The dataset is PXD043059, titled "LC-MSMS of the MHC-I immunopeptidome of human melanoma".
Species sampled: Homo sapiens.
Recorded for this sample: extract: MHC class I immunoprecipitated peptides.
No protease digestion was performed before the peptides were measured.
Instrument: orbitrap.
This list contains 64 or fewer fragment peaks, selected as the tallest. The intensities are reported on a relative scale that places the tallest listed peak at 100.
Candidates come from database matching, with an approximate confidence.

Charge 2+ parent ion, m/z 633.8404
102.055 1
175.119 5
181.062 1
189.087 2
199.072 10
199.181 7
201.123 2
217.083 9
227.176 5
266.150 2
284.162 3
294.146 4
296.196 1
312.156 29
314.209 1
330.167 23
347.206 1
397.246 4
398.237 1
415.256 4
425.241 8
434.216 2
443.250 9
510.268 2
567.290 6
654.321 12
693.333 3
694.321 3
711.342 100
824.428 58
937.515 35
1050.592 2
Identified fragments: 175.12 [y1], 347.21 [y3], 510.27 [y4], 567.29 [y5], 654.32 [y6], 711.34 [y7], 824.43 [y8], 937.52 [y9], 1050.59 [y10], 217.08 [b2], 330.17 [b3], 443.25 [b4], 693.33 [y7-H2O], 694.32 [y7-NH3], 199.07 [b2-H2O], 312.16 [b3-H2O], 425.24 [b4-H2O], 102.06 [a1], 189.09 [a2], 415.26 [a4], 199.18 [internal-IL-CO], 201.12 [internal-SI], 227.18 [internal-IL], 296.20 [internal-SIL-H2O], 314.21 [internal-SIL]
Candidates, best first:
  ESILIGSGYTAR [confident]
Mods: none
Formula: C55H91N15O19
Mass error: +3.7 ppm
Matched intensity: 95%
Bonds covered: 9 of 11
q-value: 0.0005
Protein's organism: Homo sapiens
Observed mass: 1265.666 Da